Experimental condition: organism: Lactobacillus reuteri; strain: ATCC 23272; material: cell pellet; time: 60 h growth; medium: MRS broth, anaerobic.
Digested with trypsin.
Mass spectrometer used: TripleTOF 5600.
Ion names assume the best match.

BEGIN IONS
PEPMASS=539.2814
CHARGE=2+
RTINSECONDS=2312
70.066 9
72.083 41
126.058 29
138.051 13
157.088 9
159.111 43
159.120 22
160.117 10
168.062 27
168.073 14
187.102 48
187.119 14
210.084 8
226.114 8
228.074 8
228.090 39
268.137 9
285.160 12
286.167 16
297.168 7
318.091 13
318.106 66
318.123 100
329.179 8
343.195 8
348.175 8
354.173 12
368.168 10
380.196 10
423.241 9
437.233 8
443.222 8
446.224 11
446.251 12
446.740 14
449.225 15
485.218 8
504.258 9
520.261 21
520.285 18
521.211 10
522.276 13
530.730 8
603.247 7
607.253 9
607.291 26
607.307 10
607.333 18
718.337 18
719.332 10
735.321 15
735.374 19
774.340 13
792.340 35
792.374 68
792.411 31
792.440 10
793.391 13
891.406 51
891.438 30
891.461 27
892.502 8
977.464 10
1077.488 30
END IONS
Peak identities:
348.175 y4
449.225 y5 +T
520.261 y6 +A
607.307 y7 +S
735.374 y8 +Q
368.168 y8++
792.374 y9 +G
891.461 y10 +V
446.224 y10++
187.102 b2 +SV
286.167 b3 +V
343.195 b4 +G
718.337 y8-NH3
774.340 y9-H2O
437.233 y10-H2O++
159.111 a2
72.083 immonium V
160.117 a2 isotope
719.332 y8-NH3 isotope
793.391 y9 isotope
Proposed peptide: SVVGQSATGSGK 99%
Mods: none
Intensity explained: 33%
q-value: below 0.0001
Taxon: Limosilactobacillus reuteri
Residues the ladder does not order: S1-V2, G9-K12